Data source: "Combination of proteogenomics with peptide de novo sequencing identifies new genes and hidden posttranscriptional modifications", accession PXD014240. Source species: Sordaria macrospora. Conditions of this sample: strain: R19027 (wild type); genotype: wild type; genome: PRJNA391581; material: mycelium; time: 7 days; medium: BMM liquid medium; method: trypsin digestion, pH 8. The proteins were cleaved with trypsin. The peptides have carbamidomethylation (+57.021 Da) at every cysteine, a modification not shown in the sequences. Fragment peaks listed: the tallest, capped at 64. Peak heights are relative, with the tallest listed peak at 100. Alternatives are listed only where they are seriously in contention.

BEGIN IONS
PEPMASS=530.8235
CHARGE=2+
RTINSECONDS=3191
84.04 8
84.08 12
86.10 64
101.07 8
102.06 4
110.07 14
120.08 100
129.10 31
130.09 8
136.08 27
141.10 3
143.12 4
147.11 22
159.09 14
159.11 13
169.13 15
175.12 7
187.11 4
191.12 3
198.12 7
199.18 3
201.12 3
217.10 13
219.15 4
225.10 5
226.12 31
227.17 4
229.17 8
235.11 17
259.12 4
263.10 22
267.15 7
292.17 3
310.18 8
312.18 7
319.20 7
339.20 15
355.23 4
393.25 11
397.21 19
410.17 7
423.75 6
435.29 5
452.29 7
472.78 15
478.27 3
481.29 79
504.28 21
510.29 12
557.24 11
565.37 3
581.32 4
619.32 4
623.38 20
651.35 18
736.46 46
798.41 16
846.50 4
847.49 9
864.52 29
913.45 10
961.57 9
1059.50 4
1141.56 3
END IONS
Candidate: VPQLLISYK
Confidence: very high, 99%
Modifications: none | Chemical formula: C51H85N11O13 | Monoisotopic mass: 1059.6328 Da | Intensity explained: 58% | Backbone bonds with an ion: 8 of 8 | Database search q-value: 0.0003 | Organism: Sordaria macrospora | Neutral mass: 1059.632 Da
Peak assignments: 84.04 imm Q-NH3 | 84.08 imm K-NH3 | 86.10 imm L/I | 101.07 imm Q | 129.10 y1-H2O | 130.09 y1-NH3 | 136.08 imm Y | 147.11 y1 | 169.13 a2 | 198.12 internal-PQ-CO | 199.18 internal-LL-CO | 201.12 internal-IS | 226.12 internal-PQ | 227.17 internal-LL | 292.17 y2-H2O | 310.18 y2 | 339.20 internal-PQL | 355.23 internal-QLL | 397.21 y3 | 423.75 y7-H2O^2 | 452.29 internal-PQLL | 472.78 y8-NH3^2 | 481.29 y8^2 | 510.29 y4 | 565.37 internal-PQLLI | 623.38 y5 | 736.46 y6 | 847.49 y7-NH3 | 864.52 y7 | 961.57 y8